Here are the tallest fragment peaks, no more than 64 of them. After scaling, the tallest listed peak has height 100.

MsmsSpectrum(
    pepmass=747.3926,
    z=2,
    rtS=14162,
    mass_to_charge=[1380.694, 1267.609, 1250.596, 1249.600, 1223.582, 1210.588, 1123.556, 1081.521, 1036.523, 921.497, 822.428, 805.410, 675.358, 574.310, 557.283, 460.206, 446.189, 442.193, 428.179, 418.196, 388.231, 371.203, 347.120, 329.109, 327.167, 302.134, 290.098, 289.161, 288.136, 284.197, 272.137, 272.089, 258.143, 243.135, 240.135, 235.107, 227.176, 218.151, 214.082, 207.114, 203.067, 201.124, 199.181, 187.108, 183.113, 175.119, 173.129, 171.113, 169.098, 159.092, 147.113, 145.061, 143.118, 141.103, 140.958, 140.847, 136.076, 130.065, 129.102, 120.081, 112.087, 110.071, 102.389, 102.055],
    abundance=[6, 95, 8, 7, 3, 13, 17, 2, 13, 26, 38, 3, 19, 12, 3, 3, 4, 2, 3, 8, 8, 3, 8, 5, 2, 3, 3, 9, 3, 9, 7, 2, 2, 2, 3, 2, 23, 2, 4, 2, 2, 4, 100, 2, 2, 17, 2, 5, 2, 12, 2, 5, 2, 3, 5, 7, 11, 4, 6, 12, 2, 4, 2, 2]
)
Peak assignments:
175.119: y1 +R
289.161: y2 +N
388.231: y3 +V
574.310: y4 +W
675.358: y5 +T
822.428: y6 +F
921.497: y7 +V
1036.523: y8 +D
1123.556: y9 +S
1210.588: y10 +S
1267.609: y11 +G
1380.694: y12 +I
227.176: b2 +LI
284.197: b3 +G
272.137: y2-NH3
371.203: y3-NH3
557.283: y4-NH3
1249.600: y11-H2O
199.181: a2
143.118: int IG-CO
145.061: int GS
171.113: int IG
203.067: int SD
240.135: int IGS-H2O
258.143: int IGS
272.089: int SSD-H2O
288.136: int TW
290.098: int SSD
302.134: int SDV
347.120: int GSSD
112.087: imm(R-NH3)
120.081: imm(F)
159.092: imm(W)
1250.596: y11-H2O isotope
Likeliest peptide: LIGSSDVFTWVNR (very strong)
Modified residues: none | Formula: C68H104N18O20 | Matched intensity: 83% | Bonds covered: 12 of 12 | Observed mass: 1492.771 Da

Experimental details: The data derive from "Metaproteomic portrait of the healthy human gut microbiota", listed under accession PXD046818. Conditions of this sample: organism: human gut metagenome; material: feces; clinical group: healthy. Protease: trypsin. Acquisition details: instrument orbitrap, fragmentation HCD.